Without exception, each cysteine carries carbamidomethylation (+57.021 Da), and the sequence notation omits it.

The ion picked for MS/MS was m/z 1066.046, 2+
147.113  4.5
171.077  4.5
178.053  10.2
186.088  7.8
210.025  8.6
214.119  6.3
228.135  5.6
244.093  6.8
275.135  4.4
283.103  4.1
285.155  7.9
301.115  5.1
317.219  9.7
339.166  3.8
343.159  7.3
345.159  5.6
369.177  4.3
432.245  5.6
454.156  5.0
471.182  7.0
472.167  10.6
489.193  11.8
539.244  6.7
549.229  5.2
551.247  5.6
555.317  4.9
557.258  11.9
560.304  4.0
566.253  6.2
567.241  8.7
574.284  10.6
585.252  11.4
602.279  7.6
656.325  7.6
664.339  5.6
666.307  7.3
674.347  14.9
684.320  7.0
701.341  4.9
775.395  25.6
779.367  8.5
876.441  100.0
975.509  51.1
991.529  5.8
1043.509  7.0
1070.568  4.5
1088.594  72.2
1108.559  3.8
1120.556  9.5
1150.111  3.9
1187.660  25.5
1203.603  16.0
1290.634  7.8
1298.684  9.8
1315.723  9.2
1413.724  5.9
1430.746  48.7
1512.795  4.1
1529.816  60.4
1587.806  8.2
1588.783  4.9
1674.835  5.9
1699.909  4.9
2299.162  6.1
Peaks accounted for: 147.113 y1 +K | 317.219 y3 +GL | 432.245 y4 +D | 560.304 y5 +Q | 674.347 y6 +N | 775.395 y7 +T | 876.441 y8 +T | 975.509 y9 +V | 1088.594 y10 +L | 1187.660 y11 +V | 1315.723 y12 +Q | 1430.746 y13 +D | 1529.816 y14 +V | 1699.909 y16 +GI | 489.193 b5 | 602.279 b6 +I | 701.341 b7 +V | 1043.509 b10 +DQV | 1298.684 y12-NH3 | 1413.724 y13-NH3 | 1512.795 y14-NH3 | 171.077 b2-H2O | 471.182 b5-H2O | 472.167 b5-NH3 | 585.252 b6-NH3 | 684.320 b7-NH3 | 574.284 a6 | 228.135 internal QV | 244.093 internal EN | 283.103 internal ENG-H2O | 285.155 internal NGI | 301.115 internal ENG | 343.159 internal VDQ
Potential peptides:
1. STENGIVDQVLVTTNQDGLK (confidence 0.99)
Modified residues: none | Matched intensity: 73% | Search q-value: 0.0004 | Protein match: DNA-directed RNA polymerase II subunit RPB2 (RPB2, P08518) | Protein positions: 943-962 | Taxon: Saccharomyces cerevisiae | Observed mass: 2130.077 Da

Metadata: Organisms in this study: Chlamydomonas reinhardtii and Saccharomyces cerevisiae. The sample: material: cell lysate; medium: full medium with 2% glucose; extract: GFP-Trap co-immunoprecipitation, on-bead tryptic digest. The digest was prepared with trypsin. Recorded on Q Exactive HF. Where isotope peaks gave a fragment's charge, it was converted to its singly charged m/z.